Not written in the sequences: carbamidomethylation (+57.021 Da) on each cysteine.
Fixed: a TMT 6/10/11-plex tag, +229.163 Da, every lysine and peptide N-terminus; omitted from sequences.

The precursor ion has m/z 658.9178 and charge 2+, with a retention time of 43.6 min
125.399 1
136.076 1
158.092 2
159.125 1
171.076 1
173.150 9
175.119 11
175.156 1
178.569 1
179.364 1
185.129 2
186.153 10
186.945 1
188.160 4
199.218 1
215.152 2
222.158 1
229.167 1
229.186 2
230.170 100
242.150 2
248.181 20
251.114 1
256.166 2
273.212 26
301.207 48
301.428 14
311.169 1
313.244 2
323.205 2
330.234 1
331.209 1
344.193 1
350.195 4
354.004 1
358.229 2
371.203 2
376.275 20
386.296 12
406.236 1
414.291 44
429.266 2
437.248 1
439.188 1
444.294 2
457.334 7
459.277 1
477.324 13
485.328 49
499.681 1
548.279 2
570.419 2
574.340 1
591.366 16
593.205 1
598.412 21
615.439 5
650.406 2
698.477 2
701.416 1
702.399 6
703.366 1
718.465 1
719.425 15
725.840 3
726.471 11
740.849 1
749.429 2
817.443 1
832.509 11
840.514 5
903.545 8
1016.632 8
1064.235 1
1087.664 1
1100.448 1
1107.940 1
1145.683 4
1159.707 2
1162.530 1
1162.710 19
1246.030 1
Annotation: y1 at 376.275, y2 at 477.324, y3 at 591.366, y4 at 719.425, y5 at 832.509, y6 at 903.545, y7 at 1016.632, b1 at 301.207, b2 at 414.291, b3 at 485.328, b4 at 598.412, b5 at 726.471, b6 at 840.514, y3-NH3 at 574.340, y4-H2O at 701.416, y4-NH3 at 702.399, a1 at 273.212, a2 at 386.296, a3 at 457.334, a4 at 570.419, a5 at 698.477, p-NH3 2+ at 650.406, int LA at 185.129, int LQ at 242.150, cleaved tag at 230.170
Call: ALALQNTK - very high
Mods: only the fixed ones
Formula: C53[13C]8H107N13[15N]2O16
Calculated mass: 1315.8229 Da
Mass error: -1.4 ppm
Share of listed intensity explained: 72%
Observed mass: 1315.821 Da

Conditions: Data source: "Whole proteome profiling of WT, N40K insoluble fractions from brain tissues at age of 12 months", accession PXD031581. The sample derives from Mus musculus. Experimental condition: run type: fraction series; material: hippocampus; time: 12 months of age; extract: RIPA-insoluble fraction (8 M urea, 2% SDS); tmt mix: wild type and N40K transgenic; fraction: 25. Proteolysis was carried out with trypsin. Precursors were fragmented using HCD; instrument: Q Exactive HF.